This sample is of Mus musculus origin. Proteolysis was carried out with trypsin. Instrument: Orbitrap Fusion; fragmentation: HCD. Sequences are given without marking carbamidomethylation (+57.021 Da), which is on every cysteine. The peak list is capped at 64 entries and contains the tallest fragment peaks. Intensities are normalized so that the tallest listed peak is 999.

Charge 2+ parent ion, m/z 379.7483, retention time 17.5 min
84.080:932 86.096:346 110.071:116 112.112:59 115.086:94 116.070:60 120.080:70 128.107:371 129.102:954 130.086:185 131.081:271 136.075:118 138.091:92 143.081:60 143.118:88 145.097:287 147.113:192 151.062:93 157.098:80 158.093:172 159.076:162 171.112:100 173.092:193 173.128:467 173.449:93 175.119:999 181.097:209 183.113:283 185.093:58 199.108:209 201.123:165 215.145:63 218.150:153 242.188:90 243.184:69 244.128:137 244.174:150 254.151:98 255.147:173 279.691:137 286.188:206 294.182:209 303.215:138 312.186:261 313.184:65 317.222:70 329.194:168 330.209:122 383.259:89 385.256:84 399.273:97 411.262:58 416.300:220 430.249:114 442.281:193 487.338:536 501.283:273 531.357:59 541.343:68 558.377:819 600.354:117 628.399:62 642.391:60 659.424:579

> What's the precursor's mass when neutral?
The expression (m/z − 1.00728) × 2 evaluates to 757.482 Da.

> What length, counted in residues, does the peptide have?
Residue count: 7.

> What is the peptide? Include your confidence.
{"VTAALKR": 0.99}

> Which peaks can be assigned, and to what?
84.080 immonium K-NH3, 86.096 immonium L/I, 115.086 int AA-CO, 143.081 int AA, 145.097 int TA-CO, 158.093 y1-NH3, 173.092 int TA, 173.128 a2, 175.119 y1, 183.113 b2-H2O, 201.123 b2, 242.188 int LK, 244.128 int TAA, 244.174 y4++, 254.151 b3-H2O, 279.691 y5++, 286.188 y2-NH3, 303.215 y2, 330.209 y6++, 399.273 y3-NH3, 416.300 y3, 487.338 y4, 541.343 y5-NH3, 558.377 y5, 642.391 y6-NH3, 659.424 y6

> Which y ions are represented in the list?
y1, y2, y3, y4, y5 and y6.

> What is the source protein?
Mitochondrial import inner membrane translocase subunit Tim29 (Timm29, Q8BGX2), residues 2 to 8.

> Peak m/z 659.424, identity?
The annotation at m/z 659.424 is y6, which stands for the last 6 residues (TAALKR), charge 1+.